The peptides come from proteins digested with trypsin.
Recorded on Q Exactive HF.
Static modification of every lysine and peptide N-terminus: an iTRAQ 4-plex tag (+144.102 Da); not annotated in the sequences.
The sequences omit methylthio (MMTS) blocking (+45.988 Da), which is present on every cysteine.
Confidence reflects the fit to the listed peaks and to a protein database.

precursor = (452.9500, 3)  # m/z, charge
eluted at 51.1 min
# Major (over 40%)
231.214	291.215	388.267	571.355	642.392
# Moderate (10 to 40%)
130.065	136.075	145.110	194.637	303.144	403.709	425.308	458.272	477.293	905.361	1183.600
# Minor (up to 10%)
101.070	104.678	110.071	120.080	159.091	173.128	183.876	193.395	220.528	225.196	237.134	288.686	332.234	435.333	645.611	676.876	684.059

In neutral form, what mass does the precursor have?
1355.828 Da, obtained as 3 × (m/z − 1.00728).

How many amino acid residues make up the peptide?
Peptide length = 10 residues.

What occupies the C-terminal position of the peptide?
Lysine (K).

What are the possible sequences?
LAELALVDPK, very high

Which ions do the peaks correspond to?
m/z 145.110: whole tag
m/z 194.637: y2++
m/z 291.215: y1
m/z 388.267: y2
m/z 458.272: b3
m/z 571.355: b4
m/z 642.392: b5